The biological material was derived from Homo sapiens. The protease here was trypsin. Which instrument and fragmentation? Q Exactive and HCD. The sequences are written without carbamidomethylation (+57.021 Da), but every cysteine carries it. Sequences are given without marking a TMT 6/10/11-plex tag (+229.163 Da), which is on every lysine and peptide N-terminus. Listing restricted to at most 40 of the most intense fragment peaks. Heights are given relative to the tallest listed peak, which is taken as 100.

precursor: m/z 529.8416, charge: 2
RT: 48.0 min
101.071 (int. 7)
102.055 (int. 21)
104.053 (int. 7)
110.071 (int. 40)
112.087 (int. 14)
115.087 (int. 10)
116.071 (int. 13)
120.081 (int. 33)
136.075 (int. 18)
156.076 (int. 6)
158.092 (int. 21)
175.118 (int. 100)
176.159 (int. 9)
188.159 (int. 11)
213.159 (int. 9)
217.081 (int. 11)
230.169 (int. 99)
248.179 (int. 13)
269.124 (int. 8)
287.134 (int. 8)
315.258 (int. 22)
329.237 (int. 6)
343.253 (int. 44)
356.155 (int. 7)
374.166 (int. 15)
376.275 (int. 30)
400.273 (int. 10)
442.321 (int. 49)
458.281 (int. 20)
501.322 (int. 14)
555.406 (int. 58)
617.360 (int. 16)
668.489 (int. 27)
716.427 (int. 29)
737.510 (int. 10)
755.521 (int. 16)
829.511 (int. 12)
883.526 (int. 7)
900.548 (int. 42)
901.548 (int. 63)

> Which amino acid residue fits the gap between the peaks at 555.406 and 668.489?
The gap equals 113.083 and corresponds to leucine or isoleucine (L/I), which has a residue mass of 113.084.

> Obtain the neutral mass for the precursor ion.
A neutral mass of 1057.669 Da follows from (m/z − 1.00728) × 2.

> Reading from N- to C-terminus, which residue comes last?
Arginine, symbol R.

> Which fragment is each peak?
* 102.06 = E immonium
* 112.09 = R-NH3 immonium
* 158.09 = y1-NH3
* 175.12 = y1
* 213.16 = internal-VL
* 217.08 = internal-SE
* 230.17 = cleaved tag
* 287.13 = y2-NH3
* 315.26 = a1
* 343.25 = b1
* 374.17 = y3-NH3
* 442.32 = b2
* 555.41 = b3
* 617.36 = y5
* 668.49 = b4
* 716.43 = y6
* 737.51 = b5-H2O
* 755.52 = b5

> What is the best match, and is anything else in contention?
LVLLSER
Estimated probability: 99%
Other possibilities: none in contention

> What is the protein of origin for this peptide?
Epididymis-specific alpha-mannosidase (MAN2B2, Q9Y2E5), residues 771 to 777.